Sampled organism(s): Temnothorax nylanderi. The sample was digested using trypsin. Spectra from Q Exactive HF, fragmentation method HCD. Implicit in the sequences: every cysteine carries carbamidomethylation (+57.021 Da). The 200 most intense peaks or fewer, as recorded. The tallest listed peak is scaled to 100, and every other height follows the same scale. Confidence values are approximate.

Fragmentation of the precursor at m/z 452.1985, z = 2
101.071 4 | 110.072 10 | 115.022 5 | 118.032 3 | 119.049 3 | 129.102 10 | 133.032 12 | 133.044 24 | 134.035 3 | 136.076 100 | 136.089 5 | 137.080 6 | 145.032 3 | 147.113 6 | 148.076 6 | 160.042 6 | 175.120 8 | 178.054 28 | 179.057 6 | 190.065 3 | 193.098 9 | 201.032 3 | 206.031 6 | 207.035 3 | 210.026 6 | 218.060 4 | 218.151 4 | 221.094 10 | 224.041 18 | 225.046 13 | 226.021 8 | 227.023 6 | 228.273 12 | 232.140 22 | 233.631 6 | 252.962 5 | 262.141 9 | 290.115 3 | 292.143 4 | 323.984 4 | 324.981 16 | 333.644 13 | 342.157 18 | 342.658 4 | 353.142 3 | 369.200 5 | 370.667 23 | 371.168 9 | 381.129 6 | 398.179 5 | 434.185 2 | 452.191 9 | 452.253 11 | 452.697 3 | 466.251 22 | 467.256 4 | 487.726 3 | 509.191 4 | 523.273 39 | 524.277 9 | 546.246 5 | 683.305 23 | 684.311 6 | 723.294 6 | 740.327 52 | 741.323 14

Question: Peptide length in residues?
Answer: Number of residues: 8.

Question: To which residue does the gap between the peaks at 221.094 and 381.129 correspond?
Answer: The residue matching the gap of 160.035 is cysteine (C) with carbamidomethylation, residue mass 160.031.

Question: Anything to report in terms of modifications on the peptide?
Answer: No.

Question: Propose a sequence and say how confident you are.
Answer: YGCGPHGR
Confidence: 99%

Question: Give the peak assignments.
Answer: {"110.072": "Imm-H", "133.044": "Imm-C(cam)", "136.076": "Imm-Y", "137.080": "Imm-Y iso1", "175.120": "y1", "190.065": "int. GC-CO", "193.098": "a2", "218.060": "int. GC", "221.094": "b2", "232.140": "y2", "233.631": "y4²⁺", "262.141": "y5²⁺", "292.143": "int. GPH", "333.644": "y6-NH3²⁺", "342.157": "y6²⁺", "342.658": "y6²⁺ iso1", "369.200": "y3", "370.667": "y7²⁺", "371.168": "y7²⁺ iso1", "381.129": "b3", "466.251": "y4", "467.256": "y4 iso1", "523.273": "y5", "524.277": "y5 iso1", "683.305": "y6", "684.311": "y6 iso1", "723.294": "y7-NH3", "740.327": "y7"}

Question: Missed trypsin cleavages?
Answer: No, none.

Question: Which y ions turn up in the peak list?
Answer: y1, y2, y3, y4, y5, y6 and y7.